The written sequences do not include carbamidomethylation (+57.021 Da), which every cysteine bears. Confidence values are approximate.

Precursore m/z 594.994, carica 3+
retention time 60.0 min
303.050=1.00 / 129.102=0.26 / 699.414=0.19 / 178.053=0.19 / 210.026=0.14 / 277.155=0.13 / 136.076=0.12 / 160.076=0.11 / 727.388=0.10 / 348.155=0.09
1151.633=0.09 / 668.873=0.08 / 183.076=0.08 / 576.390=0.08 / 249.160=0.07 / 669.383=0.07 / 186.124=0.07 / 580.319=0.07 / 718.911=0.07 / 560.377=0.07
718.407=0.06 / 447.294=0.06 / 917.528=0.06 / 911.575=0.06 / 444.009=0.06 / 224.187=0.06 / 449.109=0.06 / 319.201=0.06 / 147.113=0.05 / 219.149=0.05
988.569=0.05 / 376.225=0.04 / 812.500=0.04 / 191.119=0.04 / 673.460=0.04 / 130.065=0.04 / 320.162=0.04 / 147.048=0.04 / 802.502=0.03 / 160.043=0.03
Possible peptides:
#1 (ac)-SAFVGKYADELIKTAK: 99%
PTMs: acetylation on the N-terminus
Calculated monoisotopic mass: 1781.9564 Da
Cleavages seen: 11 of 15
Source protein: Fructose-bisphosphate aldolase 5, cytosolic (FBA5, O65581)
Protein's organism: Arabidopsis thaliana
Precursor neutral mass: 1781.960 Da
Peak assignments:
129.102  y(1)-H2O
136.076  imm. Y
348.155  b(3)
1151.633  y(10)
668.873  y(12) 2+
183.076  b(2)-H2O
718.911  y(13) 2+ 13C
560.377  y(5)
718.407  y(13) 2+
447.294  y(4)
917.528  y(8)
319.201  y(3)
147.113  y(1)
988.569  y(9)
673.460  y(6)
320.162  a(3)
802.502  y(7)

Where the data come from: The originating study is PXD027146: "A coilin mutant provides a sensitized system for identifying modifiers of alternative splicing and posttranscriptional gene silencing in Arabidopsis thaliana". This one is from Arabidopsis thaliana. Conditions of this sample: strain: Col-0; material: seedlings; time: 2 weeks old. Proteins were subjected to digestion with trypsin. Acquisition: HCD on Q Exactive.